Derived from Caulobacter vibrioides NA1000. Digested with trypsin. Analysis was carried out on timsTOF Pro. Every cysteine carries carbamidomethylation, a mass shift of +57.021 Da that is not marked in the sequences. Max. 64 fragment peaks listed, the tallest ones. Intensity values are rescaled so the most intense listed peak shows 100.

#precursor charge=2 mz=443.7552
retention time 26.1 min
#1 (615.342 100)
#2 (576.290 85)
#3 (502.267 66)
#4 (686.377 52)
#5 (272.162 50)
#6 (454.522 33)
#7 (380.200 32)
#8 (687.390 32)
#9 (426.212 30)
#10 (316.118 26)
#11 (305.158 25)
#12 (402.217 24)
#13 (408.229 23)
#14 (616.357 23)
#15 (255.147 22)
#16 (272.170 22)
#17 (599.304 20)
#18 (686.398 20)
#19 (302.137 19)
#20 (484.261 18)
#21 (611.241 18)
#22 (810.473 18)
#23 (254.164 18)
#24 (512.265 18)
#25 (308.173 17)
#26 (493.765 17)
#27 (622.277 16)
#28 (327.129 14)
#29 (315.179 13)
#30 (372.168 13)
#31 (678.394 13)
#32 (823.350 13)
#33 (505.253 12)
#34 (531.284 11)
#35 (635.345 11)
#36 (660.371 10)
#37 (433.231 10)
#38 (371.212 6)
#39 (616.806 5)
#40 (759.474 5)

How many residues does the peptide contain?
The peptide has 8 residues.

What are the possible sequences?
{"SLALTEPR": 0.98}

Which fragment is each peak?
mz,ion
615.342,b6
502.267,y4
686.377,y6
272.162,b3
255.147,y2-NH3
272.170,y2
484.261,y4-H2O
308.173,y5++

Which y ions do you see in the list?
y2, y4, y5 and y6.

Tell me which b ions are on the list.
b3 and b6.